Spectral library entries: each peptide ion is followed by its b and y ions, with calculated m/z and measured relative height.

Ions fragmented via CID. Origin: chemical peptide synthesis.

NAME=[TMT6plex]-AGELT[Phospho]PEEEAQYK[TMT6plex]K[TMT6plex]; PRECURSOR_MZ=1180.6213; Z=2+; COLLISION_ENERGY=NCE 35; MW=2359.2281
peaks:
1579.8732 | 1000 <y9>
1095.6926 | 120 <y5>
487.2714 | 110 <b3>
1224.7352 | 100 <y6>
1353.7778 | 90 <y7>
600.3555 | 80 <b4>
1136.5074 | 70 <b8>
896.5970 | 60 <y3>
992.9871 | 60 <b13(2+)>
733.5336 | 50 <y2>
790.4402 | 50 <y9(2+)>
1007.4648 | 50 <b7>
1265.5500 | 40 <b9>
781.3694 | 30 <b5>
1024.6555 | 30 <y4>
1336.5872 | 30 <b10>
1464.6456 | 30 <b11>
376.2757 | 20 <y1>
878.4222 | 20 <b6>
880.9473 | 20 <y10(2+)>
1030.5212 | 20 <y13(2+)>
358.2288 | 10 <b2>
937.4893 | 10 <y11(2+)>
1002.0106 | 10 <y12(2+)>
1627.7090 | 10 <b12>
1873.9713 | 10 <y11>
1984.9669 | 10 <b13>

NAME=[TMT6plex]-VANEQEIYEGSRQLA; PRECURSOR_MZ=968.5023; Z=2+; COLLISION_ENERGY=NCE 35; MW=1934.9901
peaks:
923.4581 | 1000 <y8>
923.9785 | 693 <b14(2+)>
900.4624 | 661 <b6>
631.3522 | 548 <y6>
867.4365 | 484 <b13(2+)>
803.4072 | 468 <b12(2+)>
1013.5465 | 419 <b7>
1607.7660 | 371 <y14>
1036.5422 | 355 <y9>
1305.6525 | 355 <b9>
1176.6099 | 290 <b8>
1293.6433 | 210 <y11>
514.3187 | 194 <b3>
771.4199 | 194 <b5>
760.3948 | 177 <y7>
768.8681 | 177 <y13(2+)>
1165.5848 | 161 <y10>
643.3613 | 145 <b4>
329.2386 | 129 <b1>
400.2757 | 129 <b2>
1422.6859 | 129 <y12>
1536.7289 | 129 <y13>
487.2987 | 65 <y4>
711.8466 | 65 <y12(2+)>
1449.7059 | 65 <b11>
574.3307 | 48 <y5>
804.3867 | 48 <y14(2+)>
647.3253 | 16 <y11(2+)>
1362.6738 | 16 <b10>
1605.8070 | 16 <b12>

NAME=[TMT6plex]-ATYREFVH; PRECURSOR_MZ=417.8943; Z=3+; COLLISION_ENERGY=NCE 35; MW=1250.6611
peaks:
548.8030 | 1000 <b7(2+)>
499.2689 | 410 <b6(2+)>
156.0768 | 220 <y1>
402.2550 | 120 <b2>
425.7346 | 60 <b5(2+)>
361.2133 | 50 <b4(2+)>
565.3184 | 30 <b3>
531.2562 | 20 <y4>
997.5305 | 20 <b6>
255.1452 | 10 <y2>
476.2378 | 10 <y7(2+)>

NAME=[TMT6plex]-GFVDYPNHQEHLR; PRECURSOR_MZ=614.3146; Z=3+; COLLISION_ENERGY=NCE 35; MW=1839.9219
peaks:
597.2941 | 1000 <y9(2+)>
648.3555 | 680 <b4>
811.4188 | 90 <b5>
682.3631 | 70 <y5>
515.7625 | 60 <y8(2+)>
410.2146 | 50 <y6(2+)>
554.3045 | 50 <y4>
819.4220 | 50 <y6>
425.2619 | 40 <y3>
580.2903 | 40 <b8(2+)>
833.9124 | 40 <b12(2+)>
467.2361 | 30 <y7(2+)>
644.3196 | 30 <b9(2+)>
777.8760 | 30 <y12(2+)>
533.3285 | 20 <b3>
708.8409 | 20 <b10(2+)>
933.4650 | 20 <y7>
1022.5145 | 20 <b7>
288.2030 | 10 <y2>
1030.5177 | 10 <y8>